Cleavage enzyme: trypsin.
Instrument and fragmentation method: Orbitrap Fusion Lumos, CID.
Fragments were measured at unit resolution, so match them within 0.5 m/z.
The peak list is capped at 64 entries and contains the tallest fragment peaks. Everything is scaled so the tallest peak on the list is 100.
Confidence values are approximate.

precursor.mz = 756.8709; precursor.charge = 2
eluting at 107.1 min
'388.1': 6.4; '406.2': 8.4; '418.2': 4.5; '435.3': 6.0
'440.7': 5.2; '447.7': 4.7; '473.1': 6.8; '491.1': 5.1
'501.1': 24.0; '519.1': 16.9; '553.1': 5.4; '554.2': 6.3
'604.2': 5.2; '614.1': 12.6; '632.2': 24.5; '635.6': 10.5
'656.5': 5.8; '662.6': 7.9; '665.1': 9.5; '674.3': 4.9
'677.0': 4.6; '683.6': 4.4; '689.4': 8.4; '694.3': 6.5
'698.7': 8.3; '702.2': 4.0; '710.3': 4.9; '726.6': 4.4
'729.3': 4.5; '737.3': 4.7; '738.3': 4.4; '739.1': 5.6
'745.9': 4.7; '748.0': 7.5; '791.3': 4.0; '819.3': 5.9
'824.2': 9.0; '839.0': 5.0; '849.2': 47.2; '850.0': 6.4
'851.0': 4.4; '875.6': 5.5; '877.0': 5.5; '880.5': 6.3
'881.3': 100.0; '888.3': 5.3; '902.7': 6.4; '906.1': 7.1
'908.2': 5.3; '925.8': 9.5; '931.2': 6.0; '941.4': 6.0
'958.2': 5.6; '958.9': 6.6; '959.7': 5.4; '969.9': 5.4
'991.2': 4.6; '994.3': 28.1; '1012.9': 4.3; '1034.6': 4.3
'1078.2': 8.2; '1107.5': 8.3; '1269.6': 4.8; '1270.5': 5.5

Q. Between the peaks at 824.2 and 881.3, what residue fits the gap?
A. The gap comes to 57.1. The residue that fits is glycine (G), residue mass 57.0.

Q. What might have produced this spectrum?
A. EIYLIGDFNDWK
Match confidence: 99%

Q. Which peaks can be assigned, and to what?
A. 388.1 = b3-H2O+; 406.2 = b3+; 501.1 = b4-H2O+; 519.1 = b4+; 604.2 = a5+; 614.1 = b5-H2O+; 632.2 = b5+; 635.6 = y10++; 689.4 = b6+; 824.2 = y6+; 881.3 = y7+; 994.3 = y8+; 1107.5 = y9+; 1270.5 = y10+

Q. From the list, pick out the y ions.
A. y6, y7, y8, y9 and y10.